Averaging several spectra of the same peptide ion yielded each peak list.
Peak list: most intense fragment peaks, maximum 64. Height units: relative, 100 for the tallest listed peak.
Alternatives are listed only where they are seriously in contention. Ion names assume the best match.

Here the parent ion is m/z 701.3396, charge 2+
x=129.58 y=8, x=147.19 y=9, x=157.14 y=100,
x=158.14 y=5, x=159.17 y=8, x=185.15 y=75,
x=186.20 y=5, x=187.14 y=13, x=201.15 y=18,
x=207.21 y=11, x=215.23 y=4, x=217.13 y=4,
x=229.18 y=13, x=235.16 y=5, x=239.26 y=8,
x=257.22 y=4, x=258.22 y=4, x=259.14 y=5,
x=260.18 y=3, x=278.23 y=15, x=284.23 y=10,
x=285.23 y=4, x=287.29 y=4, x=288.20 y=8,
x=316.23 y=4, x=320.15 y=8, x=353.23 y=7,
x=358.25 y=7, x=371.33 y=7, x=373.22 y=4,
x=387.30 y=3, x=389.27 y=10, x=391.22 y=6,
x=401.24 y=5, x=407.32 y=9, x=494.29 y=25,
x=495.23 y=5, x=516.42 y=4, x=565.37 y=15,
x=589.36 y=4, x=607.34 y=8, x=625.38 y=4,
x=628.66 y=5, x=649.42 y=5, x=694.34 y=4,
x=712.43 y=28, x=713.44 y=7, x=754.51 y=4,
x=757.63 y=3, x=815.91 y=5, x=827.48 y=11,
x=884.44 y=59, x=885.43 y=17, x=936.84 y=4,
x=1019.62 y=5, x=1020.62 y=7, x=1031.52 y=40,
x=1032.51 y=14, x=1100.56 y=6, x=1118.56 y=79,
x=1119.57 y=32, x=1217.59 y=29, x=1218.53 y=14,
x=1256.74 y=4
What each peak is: 147.19 y1, 278.23 y2, 407.32 y3, 494.29 y4, 565.37 y5, 712.43 y6, 827.48 y7, 884.44 y8, 1031.52 y9, 516.42 y9++, 1118.56 y10, 1217.59 y11, 185.15 b2, 284.23 b3, 371.33 b4, 389.27 y3-H2O, 694.34 y6-H2O, 1100.56 y10-H2O, 353.23 b4-H2O, 157.14 a2, 495.23 y4 isotope, 713.44 y6 isotope, 885.43 y8 isotope, 1032.51 y9 isotope, 1119.57 y10 isotope, 1218.53 y11 isotope
Possible peptides: {"AIVSFGDFASEMK": 0.99}
Modified residues: none | Chemical formula: C63H96N14O20S | Bonds covered: 11 of 12 | Stretches of unproven order: A1-I2

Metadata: Sample source (organism): Zea mays. The fragmentation method was HCD. Fragment m/z values are accurate only to about 0.5.